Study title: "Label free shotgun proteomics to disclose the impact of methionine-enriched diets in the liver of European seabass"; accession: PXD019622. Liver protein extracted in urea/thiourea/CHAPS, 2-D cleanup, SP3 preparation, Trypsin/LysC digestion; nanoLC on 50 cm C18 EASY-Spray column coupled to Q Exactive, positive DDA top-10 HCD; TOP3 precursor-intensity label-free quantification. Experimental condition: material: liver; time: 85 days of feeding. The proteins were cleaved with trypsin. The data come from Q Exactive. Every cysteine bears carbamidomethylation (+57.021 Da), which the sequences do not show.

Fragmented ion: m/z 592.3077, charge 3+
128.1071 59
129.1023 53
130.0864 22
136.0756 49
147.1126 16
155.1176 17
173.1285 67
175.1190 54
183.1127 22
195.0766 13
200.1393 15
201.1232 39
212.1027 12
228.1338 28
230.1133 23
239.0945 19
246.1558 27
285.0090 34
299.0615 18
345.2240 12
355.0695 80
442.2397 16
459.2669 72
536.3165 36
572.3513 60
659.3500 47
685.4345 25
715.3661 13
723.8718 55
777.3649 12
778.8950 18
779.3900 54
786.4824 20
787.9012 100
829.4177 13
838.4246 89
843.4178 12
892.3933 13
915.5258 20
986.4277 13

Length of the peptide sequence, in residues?
15 residues in total.

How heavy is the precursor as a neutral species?
M = (m/z − 1.00728) × 3 = 1773.901 Da.

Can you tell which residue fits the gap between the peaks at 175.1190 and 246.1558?
Observed 71.0368, residue mass 71.0371, matched to alanine (A).

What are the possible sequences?
VTQEMDRETLINVAR (99%)

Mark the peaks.
- 173.1285: a2
- 175.1190: y1
- 183.1127: b2-H2O
- 200.1393: IN-CO internal
- 201.1232: b2
- 212.1027: TQ-H2O internal
- 228.1338: IN internal
- 230.1133: TQ internal
- 246.1558: y2
- 345.2240: y3
- 442.2397: y4-NH3
- 459.2669: y4
- 536.3165: y9++
- 572.3513: y5
- 659.3500: y11++
- 685.4345: y6
- 723.8718: y12++
- 778.8950: y13-H2O++
- 779.3900: y13-NH3++
- 786.4824: y7
- 787.9012: y13++
- 829.4177: y14-H2O++
- 838.4246: y14++
- 915.5258: y8

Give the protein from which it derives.
T-complex protein 1 subunit zeta (cct6a, A0A8C4IQT0), residues 139 to 153.

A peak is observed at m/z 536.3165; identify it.
m/z 536.3165 is assigned as y9++, that is, the last 9 residues (RETLINVAR), charge 2+.

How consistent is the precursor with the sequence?
By calculation the m/z is 592.3087, which means an error of -1.7 ppm.

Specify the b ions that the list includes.
b2.